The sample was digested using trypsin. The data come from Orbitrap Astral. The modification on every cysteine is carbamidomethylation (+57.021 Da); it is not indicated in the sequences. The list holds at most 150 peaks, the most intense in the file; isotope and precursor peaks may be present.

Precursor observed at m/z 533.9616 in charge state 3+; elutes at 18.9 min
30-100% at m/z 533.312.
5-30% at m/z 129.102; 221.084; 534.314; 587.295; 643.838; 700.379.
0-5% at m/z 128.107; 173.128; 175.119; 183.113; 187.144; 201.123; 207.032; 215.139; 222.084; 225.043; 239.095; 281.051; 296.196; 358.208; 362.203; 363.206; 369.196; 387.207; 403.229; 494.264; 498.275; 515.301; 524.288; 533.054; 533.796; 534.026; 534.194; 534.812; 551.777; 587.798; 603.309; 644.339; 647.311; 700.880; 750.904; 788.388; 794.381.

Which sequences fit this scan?
VTLLADKAGQAEVER
Estimated probability: 99%

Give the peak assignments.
[(173.13, "a2"), (175.12, "y1"), (183.11, "b2-H2O"), (187.14, "internal TL-CO"), (201.12, "b2"), (215.14, "internal TL"), (296.20, "b3-H2O"), (403.23, "y3"), (494.26, "y9^2"), (551.78, "y10^2"), (587.30, "y11^2"), (587.80, "y11^2 M+1"), (603.31, "y5"), (643.84, "y12^2"), (644.34, "y12^2 M+1"), (700.38, "y13^2"), (700.88, "y13^2 M+1"), (750.90, "y14^2"), (788.39, "y7")]

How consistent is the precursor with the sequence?
Taking 533.9615 as the calculated m/z, the error equals +0.1 ppm.